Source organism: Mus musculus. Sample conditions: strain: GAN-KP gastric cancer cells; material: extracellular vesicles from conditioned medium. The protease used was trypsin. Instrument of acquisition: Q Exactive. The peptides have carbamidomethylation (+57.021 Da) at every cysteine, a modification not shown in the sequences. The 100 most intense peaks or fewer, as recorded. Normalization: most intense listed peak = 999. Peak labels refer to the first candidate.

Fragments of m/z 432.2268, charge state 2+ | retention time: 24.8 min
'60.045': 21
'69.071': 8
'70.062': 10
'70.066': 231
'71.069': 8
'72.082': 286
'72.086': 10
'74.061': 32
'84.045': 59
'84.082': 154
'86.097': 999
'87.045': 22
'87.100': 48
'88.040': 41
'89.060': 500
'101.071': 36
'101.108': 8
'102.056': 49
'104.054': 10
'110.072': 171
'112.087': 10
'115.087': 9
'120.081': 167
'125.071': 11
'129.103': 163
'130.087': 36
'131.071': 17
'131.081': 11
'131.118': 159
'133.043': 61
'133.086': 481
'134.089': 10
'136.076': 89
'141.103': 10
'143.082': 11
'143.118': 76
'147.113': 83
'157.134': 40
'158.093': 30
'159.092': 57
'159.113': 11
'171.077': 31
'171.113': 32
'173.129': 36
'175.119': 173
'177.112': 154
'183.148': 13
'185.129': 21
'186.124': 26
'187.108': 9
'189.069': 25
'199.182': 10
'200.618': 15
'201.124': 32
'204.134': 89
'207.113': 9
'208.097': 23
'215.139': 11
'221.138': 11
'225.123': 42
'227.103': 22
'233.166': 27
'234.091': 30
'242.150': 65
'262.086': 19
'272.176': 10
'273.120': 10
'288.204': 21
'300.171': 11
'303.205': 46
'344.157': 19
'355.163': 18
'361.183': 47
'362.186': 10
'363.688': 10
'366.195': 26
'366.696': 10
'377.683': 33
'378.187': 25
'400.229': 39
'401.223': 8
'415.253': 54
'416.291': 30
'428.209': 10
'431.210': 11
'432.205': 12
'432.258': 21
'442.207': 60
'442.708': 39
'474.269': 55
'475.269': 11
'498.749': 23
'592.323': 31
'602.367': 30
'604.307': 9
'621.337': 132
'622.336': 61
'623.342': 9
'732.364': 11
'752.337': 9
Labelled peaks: 147.11 = y1, 204.13 = y2, 303.21 = y3, 416.29 = y4, 602.37 = y5, 262.09 = b2, 129.10 = y1-H2O, 130.09 = y1-NH3, 186.12 = y2-H2O, 187.11 = y2-NH3, 133.04 = a1, 234.09 = a2, 72.08 = imm V, 74.06 = imm T, 84.08 = imm K-NH3, 86.10 = imm L/I, 101.11 = imm K, 159.09 = imm W, 87.10 = imm L/I iso1
Likeliest peptide: CTWLVGK
Certainty: 98%
Modifications: only the fixed ones; Molecular formula: C39H62N10O10S; Calculated mass: 862.4371 Da; Backbone bonds with an ion: 5 of 6; Source protein: Interleukin-5 receptor subunit alpha (Il5ra, P21183); Protein positions: 152-158; Order not shown by the fragments: C1-T2